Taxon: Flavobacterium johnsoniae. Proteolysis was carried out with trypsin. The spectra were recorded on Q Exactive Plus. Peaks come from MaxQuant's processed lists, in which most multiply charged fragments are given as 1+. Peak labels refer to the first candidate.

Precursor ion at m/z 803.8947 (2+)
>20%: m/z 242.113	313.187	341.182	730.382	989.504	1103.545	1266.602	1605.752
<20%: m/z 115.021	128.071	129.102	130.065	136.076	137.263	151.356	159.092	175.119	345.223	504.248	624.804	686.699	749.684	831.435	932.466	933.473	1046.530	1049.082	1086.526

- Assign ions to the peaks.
  1103.545 → y12
1266.602 → y13
242.113 → b2
341.182 → b3
313.187 → a3
989.504 → y10
730.382 → y7
1046.530 → y11
175.119 → y1
831.435 → y8
128.071 → b1
1086.526 → y12-NH3
504.248 → b4
624.804 → y13-H2O^2+
345.223 → y3
933.473 → y9 isotope
932.466 → y9
136.076 → immonium Y

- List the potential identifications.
  (fo)-VNVYGGGTTGQAEAVR (high)